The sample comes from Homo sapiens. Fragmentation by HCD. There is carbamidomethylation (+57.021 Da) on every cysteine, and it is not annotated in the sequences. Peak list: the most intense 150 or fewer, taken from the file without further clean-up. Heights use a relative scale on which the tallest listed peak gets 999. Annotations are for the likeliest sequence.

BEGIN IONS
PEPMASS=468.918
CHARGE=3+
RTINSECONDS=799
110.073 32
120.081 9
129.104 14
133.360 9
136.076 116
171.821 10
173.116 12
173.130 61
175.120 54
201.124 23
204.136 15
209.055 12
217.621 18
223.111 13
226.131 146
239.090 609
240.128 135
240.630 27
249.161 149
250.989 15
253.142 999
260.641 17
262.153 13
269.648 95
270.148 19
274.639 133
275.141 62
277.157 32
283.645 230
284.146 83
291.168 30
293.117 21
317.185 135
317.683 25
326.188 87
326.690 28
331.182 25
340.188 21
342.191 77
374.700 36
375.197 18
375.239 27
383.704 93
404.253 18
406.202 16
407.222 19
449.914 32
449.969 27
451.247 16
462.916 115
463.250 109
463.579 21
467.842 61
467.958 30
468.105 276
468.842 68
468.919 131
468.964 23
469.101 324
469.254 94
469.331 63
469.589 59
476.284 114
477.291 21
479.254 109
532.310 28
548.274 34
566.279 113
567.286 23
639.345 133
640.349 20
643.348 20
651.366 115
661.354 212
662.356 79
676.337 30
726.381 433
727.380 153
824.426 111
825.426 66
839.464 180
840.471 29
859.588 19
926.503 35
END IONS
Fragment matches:
y6 726.381
b5(2+) 283.645
b6-18 661.354
y7 839.464
y6 iso1 727.380
b4(2+) 240.128
b5-18(2+) 274.639
y5 639.345
precursor(3+) 468.919
immonium Y 136.076
precursor-18(3+) 462.916
y4 476.284
b5 566.279
precursor-18(3+) iso1 463.250
b4 479.254
precursor(3+) iso1 469.254
b7(2+) 383.704
b5(2+) iso1 284.146
b6-18 iso1 662.356
b3 342.191
b5-18(2+) iso1 275.141
internal-SI-28 173.130
precursor(3+) iso2 469.589
y1 175.120
b7-18(2+) 374.700
y8 926.503
b5-18 548.274
immonium H 110.073
y7 iso1 840.471
b4(2+) iso1 240.630
y3 375.239
b6-18(2+) 331.182
b5 iso1 567.286
internal-SI 201.124
b6(2+) 340.188
y4 iso1 477.291
y5 iso1 640.349
b7-17(2+) 375.197
y2 262.153
Ranking:
- RGQHSISYTLSR (confidence 0.99)
Modified residues: none
Molecular formula: C59H97N21O19
Theoretical neutral mass: 1403.7270 Da
Share of listed intensity explained: 47%
Protein match: E3 ubiquitin-protein ligase pellino homolog 3 (PELI3, Q8N2H9)
Protein's organism: Homo sapiens
Observed mass: 1403.732 Da
Stretches of unproven order: R1-Q3